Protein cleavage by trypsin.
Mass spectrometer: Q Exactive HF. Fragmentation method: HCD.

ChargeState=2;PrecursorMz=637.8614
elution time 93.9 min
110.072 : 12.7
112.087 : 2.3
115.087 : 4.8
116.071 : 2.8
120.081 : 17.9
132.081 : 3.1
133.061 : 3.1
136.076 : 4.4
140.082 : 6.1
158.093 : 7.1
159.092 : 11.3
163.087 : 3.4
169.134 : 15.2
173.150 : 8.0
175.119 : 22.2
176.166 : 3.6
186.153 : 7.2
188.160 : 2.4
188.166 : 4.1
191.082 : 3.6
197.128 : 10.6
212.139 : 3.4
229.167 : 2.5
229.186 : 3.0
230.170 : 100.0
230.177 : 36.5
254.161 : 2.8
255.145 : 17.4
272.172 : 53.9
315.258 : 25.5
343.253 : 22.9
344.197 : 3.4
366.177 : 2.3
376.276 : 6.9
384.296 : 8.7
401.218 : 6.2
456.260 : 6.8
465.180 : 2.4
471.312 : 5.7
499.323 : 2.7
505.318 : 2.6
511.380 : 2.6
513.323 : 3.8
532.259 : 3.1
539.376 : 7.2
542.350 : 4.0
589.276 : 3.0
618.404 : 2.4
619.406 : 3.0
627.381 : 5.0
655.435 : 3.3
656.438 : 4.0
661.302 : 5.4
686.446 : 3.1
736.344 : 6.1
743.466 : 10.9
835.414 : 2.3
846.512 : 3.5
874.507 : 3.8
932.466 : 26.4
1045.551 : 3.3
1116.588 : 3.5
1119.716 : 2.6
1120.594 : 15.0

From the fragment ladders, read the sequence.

From precursor m/z 637.8614 and charge 2+, the neutral mass comes to 1273.708 Da.

From a start of water plus a proton (19.018), the y ions read from the C-terminal end:
y1 175.119: +156.101 = R
y2 272.172: +97.053 = P
y3 401.218: +129.046 = E
y4 532.259: +131.041 = M
y5 589.276: +57.017 = G
y6 736.344: +147.068 = F
y7 835.414: +99.070 = V
y8 932.466: +97.052 = P
Going from the last y ion to the whole peptide (MH+): 342.25 = L/I with the terminal +229.16

b series from the N-terminal end, starting value H+ (1.007):
b1 343.253: +342.246 = L/I with the terminal +229.16
b3 539.376: +196.123 = a gap that fits P + V (order open)
b4 686.446: +147.070 = F
b5 743.466: +57.020 = G
b6 874.507: +131.041 = M
Spacing between the final b ion and MH+ minus water: 382.20 = a gap (residues unknown)

This spectrum was matched to (tmt)-LPVFGMEPR, which has a computed mass of 1273.706 Da. The mass differences alone cannot distinguish L from I.

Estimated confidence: firm, 99%
Labelled peaks:
imm R-NH3: 112.087
imm F: 120.081
y(1)-NH3: 158.093
internal PV-CO: 169.134
y(1): 175.119
internal PV: 197.128
cleaved tag: 230.170
y(2)-H2O: 254.161
y(2)-NH3: 255.145
y(2): 272.172
a(1): 315.258
b(1): 343.253
internal PVF: 344.197
y(3): 401.218
internal FGME: 465.180
a(3): 511.380
y(4): 532.259
b(3): 539.376
y(5): 589.276
internal PVFGME: 661.302
b(4): 686.446
y(6): 736.344
b(5): 743.466
y(7): 835.414
a(6): 846.512
b(6): 874.507
y(8): 932.466